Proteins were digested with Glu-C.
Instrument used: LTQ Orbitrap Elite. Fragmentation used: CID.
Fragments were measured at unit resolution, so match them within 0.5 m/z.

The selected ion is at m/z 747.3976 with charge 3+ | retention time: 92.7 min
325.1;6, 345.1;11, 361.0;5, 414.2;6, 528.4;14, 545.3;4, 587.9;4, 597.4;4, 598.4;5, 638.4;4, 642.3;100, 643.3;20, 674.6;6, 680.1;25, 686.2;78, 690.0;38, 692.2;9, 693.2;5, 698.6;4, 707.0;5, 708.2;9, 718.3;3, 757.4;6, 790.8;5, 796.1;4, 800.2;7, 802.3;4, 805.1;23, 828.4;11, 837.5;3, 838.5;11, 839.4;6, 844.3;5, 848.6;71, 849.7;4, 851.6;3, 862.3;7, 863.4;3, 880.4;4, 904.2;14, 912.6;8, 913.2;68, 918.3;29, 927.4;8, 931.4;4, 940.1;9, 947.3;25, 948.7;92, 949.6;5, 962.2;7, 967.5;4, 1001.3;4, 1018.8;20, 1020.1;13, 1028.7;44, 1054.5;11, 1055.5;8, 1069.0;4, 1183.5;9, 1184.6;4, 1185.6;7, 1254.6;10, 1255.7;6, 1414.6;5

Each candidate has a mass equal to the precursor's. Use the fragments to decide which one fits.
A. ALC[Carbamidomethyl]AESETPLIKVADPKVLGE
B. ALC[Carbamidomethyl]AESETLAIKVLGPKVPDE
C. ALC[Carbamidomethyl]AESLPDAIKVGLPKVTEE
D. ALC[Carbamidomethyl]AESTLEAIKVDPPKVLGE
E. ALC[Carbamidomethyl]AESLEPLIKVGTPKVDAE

It is A, ALC[Carbamidomethyl]AESETPLIKVADPKVLGE. Ion types: b and y; matched: 21 for A, 10 for B, 8 for C, 13 for D and 8 for E.

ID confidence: 0.99
Peak assignments:
| m/z | ion |
|---|---|
| 642.3 | y(6) |
| 757.4 | y(7) |
| 828.4 | y(8) |
| 927.4 | y(9) |
| 690.0 | y(13)^2+ |
| 805.1 | y(15)^2+ |
| 913.2 | y(17)^2+ |
| 948.7 | y(18)^2+ |
| 1028.7 | y(19)^2+ |
| 686.2 | y(19)^3+ |
| 345.1 | b(3) |
| 862.3 | b(8) |
| 1185.6 | b(11) |
| 707.0 | b(13)^2+ |
| 912.6 | b(17)^2+ |
| 962.2 | b(18)^2+ |
| 1018.8 | b(19)^2+ |
| 844.3 | b(8)-H2O |
| 1054.5 | b(10)-H2O |
| 931.4 | a(9) |
| 848.6 | y(16)^2+ or b(16)^2+ |
| 643.3 | y(6) isotope |
| 863.4 | b(8) isotope |